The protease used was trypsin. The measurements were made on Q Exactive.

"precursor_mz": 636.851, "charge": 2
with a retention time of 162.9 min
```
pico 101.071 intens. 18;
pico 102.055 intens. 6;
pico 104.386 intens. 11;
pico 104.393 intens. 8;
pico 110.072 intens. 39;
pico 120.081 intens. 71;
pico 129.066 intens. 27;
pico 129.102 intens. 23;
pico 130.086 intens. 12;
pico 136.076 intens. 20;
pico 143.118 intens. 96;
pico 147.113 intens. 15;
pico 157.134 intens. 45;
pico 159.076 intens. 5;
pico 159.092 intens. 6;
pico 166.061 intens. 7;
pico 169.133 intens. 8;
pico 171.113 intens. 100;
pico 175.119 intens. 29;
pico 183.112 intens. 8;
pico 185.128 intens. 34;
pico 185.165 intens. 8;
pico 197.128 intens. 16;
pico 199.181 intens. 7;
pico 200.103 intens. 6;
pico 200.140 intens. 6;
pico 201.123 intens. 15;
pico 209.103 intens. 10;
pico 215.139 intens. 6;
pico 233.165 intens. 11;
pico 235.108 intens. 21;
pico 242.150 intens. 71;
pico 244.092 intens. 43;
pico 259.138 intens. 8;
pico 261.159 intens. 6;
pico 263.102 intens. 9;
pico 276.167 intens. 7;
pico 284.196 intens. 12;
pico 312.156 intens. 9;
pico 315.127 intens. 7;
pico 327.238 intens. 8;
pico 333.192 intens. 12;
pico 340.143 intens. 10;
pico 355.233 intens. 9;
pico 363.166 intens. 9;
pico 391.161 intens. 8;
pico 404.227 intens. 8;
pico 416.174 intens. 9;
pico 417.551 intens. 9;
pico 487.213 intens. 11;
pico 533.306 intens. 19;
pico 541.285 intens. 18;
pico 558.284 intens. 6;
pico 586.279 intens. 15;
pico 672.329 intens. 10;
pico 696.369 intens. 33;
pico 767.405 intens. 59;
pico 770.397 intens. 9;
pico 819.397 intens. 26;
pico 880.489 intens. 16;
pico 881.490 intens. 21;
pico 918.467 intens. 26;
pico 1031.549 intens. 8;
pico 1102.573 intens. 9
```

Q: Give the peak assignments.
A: 147.113 -> y1+ +K | 333.192 -> y2+ +W | 404.227 -> y3+ +A | 541.285 -> y4+ +H | 672.329 -> y5+ +M | 819.397 -> y6+ +F | 918.467 -> y7+ +V | 1031.549 -> y8+ +I | 171.113 -> b2+ +AV | 242.150 -> b3+ +A | 355.233 -> b4+ +I | 129.102 -> y1-H2O+ | 130.086 -> y1-NH3+ | 143.118 -> a2+ | 327.238 -> a4+ | 157.134 -> internal AI-CO | 185.128 -> internal AI | 209.103 -> internal HA | 284.196 -> internal VAI | 340.143 -> internal MHA | 416.174 -> internal FMH | 487.213 -> internal FMHA | 110.072 -> H immonium | 120.081 -> F immonium | 159.092 -> W immonium

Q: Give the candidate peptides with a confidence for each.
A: AVAIVFMHAWK
Confidence in the match: 0.99
Looks chimeric with: GADFLAYGSITR [z=2] - 129.066 -> b2+ | 175.119 -> y1+ | 244.092 -> b3+ | 276.167 -> y2+ | 391.161 -> b4+ | 533.306 -> y5+ | 696.369 -> y6+ | 767.405 -> y7+ | 880.489 -> y8+